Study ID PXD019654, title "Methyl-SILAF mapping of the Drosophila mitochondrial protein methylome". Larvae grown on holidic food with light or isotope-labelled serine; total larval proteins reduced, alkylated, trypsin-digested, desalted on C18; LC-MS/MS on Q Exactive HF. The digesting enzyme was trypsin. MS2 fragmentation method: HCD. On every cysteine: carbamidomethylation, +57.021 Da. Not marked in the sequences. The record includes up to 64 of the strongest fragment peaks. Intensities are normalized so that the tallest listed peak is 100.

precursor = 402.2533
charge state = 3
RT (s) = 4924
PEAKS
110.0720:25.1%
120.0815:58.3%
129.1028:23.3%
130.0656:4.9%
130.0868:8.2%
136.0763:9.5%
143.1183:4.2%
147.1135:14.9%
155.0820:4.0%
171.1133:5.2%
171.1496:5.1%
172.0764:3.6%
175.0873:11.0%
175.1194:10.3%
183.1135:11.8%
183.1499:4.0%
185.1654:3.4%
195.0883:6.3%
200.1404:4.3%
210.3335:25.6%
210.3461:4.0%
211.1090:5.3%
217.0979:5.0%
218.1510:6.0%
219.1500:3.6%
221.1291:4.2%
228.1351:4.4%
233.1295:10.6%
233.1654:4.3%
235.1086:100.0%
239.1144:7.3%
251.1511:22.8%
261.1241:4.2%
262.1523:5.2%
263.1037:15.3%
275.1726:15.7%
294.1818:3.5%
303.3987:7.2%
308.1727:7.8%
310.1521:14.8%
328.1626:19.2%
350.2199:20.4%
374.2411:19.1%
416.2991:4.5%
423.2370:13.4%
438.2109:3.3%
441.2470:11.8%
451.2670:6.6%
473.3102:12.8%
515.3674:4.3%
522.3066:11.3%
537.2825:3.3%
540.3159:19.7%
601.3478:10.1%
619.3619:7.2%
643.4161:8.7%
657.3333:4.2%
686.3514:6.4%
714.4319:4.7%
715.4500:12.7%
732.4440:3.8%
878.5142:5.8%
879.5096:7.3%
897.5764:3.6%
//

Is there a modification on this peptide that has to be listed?
None to report.

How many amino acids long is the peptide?
The peptide is 12 residues long.

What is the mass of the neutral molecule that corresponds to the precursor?
1203.738 Da, the result of (m/z minus 1.00728) times 3.

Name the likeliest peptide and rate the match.
LGHPLTIVVGAK [99%]

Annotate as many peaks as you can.
y1 147.1135 | y2 218.1510 | y3 275.1726 | y4 374.2411 | y5 473.3102 | y9 897.5764 | b2 171.1133 | b3 308.1727 | b6 619.3619 | b7 732.4440 | y1-H2O 129.1028 | y1-NH3 130.0868 | y2-H2O 200.1404 | b6-H2O 601.3478 | b7-H2O 714.4319 | a2 143.1183 | int VGA 228.1351 | immonium H 110.0720